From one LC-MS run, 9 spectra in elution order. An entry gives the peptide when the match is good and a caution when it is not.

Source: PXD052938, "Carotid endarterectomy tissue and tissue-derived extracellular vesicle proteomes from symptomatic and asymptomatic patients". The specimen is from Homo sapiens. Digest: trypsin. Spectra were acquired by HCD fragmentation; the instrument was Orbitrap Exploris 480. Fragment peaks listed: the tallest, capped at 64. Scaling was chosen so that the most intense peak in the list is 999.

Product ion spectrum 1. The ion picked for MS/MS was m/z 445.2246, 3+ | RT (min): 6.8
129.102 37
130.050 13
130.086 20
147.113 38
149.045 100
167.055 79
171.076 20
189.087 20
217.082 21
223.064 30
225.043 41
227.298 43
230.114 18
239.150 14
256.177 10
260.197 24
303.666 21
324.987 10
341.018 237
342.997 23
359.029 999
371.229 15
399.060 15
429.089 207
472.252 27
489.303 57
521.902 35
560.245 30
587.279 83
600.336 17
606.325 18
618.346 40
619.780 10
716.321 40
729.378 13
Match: VRESDEETQIK (0.99)
PTMs: none
Matched intensity: 18%
Ion assignments:
- 129.102: y1-H2O+
- 130.086: y1-NH3+
- 147.113: y1+
- 239.150: b2-NH3+
- 256.177: b2+
- 260.197: y2+
- 371.229: y3-NH3+
- 472.252: b4+
- 489.303: y4+
- 587.279: b5+
- 600.336: y5-H2O+
- 618.346: y5+
- 716.321: b6+
- 729.378: y6-H2O+

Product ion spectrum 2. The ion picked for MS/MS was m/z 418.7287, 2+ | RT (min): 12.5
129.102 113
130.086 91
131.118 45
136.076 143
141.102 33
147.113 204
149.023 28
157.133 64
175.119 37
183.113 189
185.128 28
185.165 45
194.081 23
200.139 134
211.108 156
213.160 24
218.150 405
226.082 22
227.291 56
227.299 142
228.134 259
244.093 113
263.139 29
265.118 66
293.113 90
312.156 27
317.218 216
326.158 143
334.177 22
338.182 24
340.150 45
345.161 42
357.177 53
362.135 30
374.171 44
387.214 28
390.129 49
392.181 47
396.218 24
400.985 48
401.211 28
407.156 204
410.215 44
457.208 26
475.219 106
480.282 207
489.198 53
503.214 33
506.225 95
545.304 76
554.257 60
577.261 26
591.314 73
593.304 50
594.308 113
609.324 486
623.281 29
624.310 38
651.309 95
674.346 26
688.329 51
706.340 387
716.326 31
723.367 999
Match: LNEYVAK (0.99)
PTMs: none
Matched intensity: 71%
Ion assignments:
- 129.102: y1-H2O+
- 130.086: y1-NH3+
- 136.076: imm(Y)
- 147.113: y1+
- 200.139: a2+
- 211.108: b2-NH3+
- 218.150: y2+
- 226.082: internal-NE-H2O
- 228.134: b2+
- 244.093: internal-NE
- 263.139: internal-YV
- 265.118: internal-EY-CO
- 293.113: internal-EY
- 317.218: y3+
- 334.177: internal-YVA
- 340.150: b3-NH3+
- 357.177: b3+
- 374.171: internal-EYV-H2O
- 392.181: internal-EYV
- 407.156: internal-NEY
- 410.215: prec-NH3++
- 480.282: y4+
- 503.214: b4-NH3+
- 506.225: internal-NEYV
- 591.314: y5-H2O+
- 609.324: y5+
- 706.340: y6-NH3+
- 723.367: y6+

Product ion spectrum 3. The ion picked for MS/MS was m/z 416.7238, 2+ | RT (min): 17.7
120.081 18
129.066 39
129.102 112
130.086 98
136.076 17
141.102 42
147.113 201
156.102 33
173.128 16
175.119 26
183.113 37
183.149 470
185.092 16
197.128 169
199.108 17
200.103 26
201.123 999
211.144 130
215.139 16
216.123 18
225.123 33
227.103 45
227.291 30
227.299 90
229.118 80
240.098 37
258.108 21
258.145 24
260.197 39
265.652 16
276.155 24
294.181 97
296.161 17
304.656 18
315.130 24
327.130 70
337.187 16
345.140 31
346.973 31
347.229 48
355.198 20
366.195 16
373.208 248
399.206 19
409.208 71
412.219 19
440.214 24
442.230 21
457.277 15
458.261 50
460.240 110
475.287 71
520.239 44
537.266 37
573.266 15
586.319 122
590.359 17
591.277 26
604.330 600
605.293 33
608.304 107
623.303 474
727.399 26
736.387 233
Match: DIEQSIK (0.99)
PTMs: none
Matched intensity: 45%
Ion assignments:
- 129.102: y1-H2O+
- 130.086: y1-NH3+
- 147.113: y1+
- 201.123: a2+
- 229.118: b2+
- 240.098: internal-EQ-H2O
- 258.108: internal-EQ
- 260.197: y2+
- 327.130: internal-EQS-H2O
- 345.140: internal-EQS
- 347.229: y3+
- 457.277: y4-H2O+
- 458.261: y4-NH3+
- 475.287: y4+
- 586.319: y5-H2O+
- 604.330: y5+

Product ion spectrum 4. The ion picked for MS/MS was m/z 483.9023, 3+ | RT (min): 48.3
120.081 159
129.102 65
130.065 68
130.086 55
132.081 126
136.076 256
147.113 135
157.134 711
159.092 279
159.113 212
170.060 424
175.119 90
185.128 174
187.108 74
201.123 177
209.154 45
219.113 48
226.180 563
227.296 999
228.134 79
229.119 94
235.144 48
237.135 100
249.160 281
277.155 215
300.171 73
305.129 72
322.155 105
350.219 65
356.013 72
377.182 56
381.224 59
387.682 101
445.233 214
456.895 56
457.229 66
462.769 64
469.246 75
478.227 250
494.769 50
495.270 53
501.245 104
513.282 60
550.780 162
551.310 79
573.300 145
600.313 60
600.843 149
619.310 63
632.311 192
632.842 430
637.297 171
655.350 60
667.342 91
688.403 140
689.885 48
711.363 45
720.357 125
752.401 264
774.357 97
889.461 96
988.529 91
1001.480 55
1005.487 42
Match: WYVNLHSLM[Oxidation]DR (0.98)
PTMs: oxidation on M9
Matched intensity: 22%
Ion assignments:
- 136.076: imm(Y)
- 159.092: imm(W)
- 175.119: y1+
- 322.155: a2+
- 387.682: y6++
- 469.246: y8-CH4SO++
- 478.227: prec-NH3+++
- 501.245: y8++
- 550.780: y9++
- 573.300: y5-CH4SO+
- 600.313: y10-CH4SO++
- 632.311: y10++
- 637.297: y5+
- 774.357: y6+
- 1001.480: y8+
Probable second peptide in the scan: ALYIVHPTM[Oxidation]FIK (3+, m/z 483.60): y1+ 147.113, b2+ 185.128, y5+ 655.350, y6+ 752.401, y7+ 889.461, y8+ 988.529

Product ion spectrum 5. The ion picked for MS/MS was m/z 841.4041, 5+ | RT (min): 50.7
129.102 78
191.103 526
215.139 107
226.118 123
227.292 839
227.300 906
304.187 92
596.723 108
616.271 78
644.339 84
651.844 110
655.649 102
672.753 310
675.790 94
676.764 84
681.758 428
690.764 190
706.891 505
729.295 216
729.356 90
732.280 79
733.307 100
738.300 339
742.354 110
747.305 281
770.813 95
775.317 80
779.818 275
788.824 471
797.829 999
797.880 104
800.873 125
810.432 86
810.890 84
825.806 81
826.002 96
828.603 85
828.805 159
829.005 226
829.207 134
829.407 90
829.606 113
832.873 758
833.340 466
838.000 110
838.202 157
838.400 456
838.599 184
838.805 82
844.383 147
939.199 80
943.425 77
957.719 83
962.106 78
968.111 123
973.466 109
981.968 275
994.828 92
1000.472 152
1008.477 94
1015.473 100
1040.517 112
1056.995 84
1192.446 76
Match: NTVHDQEHIM[Oxidation]EHLEGVINKPEAEM[Oxidation]SPQELQLHYFK (0.60) / other (0.40)
Ion assignments:
- 129.102: y1-H2O+
- 651.844: y10++
- 675.790: b11++
- 800.873: b13++
- 828.603: prec-CH4SO^5
- 828.805: prec-CH4SO^5 13C
- 829.005: prec-CH4SO^5 13C2
- 829.207: prec-CH4SO^5 13C3
- 838.000: prec-NH3^5
- 838.202: prec-NH3^5 13C
- 838.400: prec-NH3^5 13C2
- 838.599: prec-NH3^5 13C3
- 943.425: b16++
- 973.466: y16-NH3++
- 981.968: y16++
- 994.828: y25+++
- 1056.995: b18++

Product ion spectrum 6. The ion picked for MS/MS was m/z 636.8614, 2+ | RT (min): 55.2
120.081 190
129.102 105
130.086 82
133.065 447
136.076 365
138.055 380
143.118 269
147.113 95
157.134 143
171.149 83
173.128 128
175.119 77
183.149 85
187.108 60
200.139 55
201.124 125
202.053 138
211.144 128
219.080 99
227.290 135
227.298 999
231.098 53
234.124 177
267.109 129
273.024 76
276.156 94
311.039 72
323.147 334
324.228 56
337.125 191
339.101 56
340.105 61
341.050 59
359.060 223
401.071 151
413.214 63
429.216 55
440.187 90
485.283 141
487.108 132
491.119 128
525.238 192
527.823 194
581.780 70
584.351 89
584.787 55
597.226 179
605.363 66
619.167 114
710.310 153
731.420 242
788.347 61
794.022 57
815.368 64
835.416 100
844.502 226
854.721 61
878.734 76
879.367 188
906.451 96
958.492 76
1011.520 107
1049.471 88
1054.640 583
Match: AM[Oxidation]PLIFVGGVPR (0.99)
PTMs: oxidation on M2
Matched intensity: 20%
Ion assignments:
- 120.081: imm(F)
- 175.119: y1+
- 219.080: b2+
- 429.216: b4+
- 485.283: y5+
- 527.823: y10++
- 584.351: y6+
- 731.420: y7+
- 844.502: y8+
- 1054.640: y10+

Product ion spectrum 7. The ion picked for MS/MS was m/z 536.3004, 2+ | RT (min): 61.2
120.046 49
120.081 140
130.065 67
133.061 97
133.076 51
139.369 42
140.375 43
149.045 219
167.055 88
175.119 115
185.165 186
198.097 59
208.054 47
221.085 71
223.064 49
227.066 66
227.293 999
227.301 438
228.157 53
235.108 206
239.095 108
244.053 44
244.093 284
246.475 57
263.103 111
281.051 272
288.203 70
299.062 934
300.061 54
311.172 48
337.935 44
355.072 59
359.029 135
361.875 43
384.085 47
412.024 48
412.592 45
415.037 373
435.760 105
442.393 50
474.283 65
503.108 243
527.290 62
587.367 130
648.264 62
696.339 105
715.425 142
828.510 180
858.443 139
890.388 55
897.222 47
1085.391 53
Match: DQLQLWIR (0.99)
PTMs: none
Matched intensity: 14%
Ion assignments:
- 175.119: y1+
- 227.066: b2-NH3+
- 244.093: b2+
- 288.203: y2+
- 474.283: y3+
- 587.367: y4+
- 715.425: y5+
- 828.510: y6+

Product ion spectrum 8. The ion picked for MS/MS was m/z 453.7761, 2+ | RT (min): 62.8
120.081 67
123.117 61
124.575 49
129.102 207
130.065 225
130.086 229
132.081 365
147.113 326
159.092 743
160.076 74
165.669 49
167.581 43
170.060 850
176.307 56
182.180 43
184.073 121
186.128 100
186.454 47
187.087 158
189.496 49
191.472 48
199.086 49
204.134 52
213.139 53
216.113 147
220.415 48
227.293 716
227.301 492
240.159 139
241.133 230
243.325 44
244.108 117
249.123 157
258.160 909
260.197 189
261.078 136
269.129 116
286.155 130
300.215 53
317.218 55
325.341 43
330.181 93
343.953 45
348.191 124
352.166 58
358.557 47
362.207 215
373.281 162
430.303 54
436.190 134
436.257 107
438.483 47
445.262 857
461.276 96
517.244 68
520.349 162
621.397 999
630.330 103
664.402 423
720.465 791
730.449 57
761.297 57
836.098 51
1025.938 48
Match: WVTFLLK (0.99)
PTMs: none
Matched intensity: 51%
Ion assignments:
- 120.081: imm(F)
- 129.102: y1-H2O+
- 130.086: y1-NH3+
- 147.113: y1+
- 159.092: imm(W)
- 249.123: internal-TF
- 258.160: a2+
- 260.197: y2+
- 286.155: b2+
- 330.181: internal-VTF-H2O
- 348.191: internal-VTF
- 362.207: internal-TFL
- 373.281: y3+
- 445.262: prec-NH3++
- 461.276: internal-VTFL
- 520.349: y4+
- 621.397: y5+
- 720.465: y6+

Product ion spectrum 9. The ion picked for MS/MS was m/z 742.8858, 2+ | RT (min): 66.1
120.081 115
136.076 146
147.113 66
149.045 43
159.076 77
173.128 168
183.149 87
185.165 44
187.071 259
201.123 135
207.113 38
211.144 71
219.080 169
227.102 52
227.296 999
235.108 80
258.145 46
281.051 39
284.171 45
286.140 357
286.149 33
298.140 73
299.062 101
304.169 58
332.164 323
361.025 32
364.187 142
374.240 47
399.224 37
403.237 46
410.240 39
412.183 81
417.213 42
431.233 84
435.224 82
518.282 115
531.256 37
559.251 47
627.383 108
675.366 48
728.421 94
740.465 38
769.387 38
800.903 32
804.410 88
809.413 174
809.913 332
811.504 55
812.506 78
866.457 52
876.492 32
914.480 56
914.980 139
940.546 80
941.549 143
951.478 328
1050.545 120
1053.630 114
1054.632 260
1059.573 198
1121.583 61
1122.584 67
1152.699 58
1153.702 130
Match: SIYAVFESDVNLK (0.99)
PTMs: none
Matched intensity: 22%
Ion assignments:
- 120.081: imm(F)
- 136.076: imm(Y)
- 147.113: y1+
- 173.128: a2+
- 201.123: b2+
- 364.187: b3+
- 374.240: y3+
- 417.213: b4-H2O+
- 435.224: b4+
- 675.366: y6+
- 804.410: y7+
- 951.478: y8+
- 1050.545: y9+
- 1121.583: y10+
- 1122.584: y10+ 13C
Probable second peptide in the scan: GEVLPLPEANFPSFPLPHHK (3+, m/z 742.73): b2+ 187.071, y2+ 284.171, b3+ 286.140, b4+ 399.224, y4+ 518.282, y6+ 728.421, y9+ 1059.573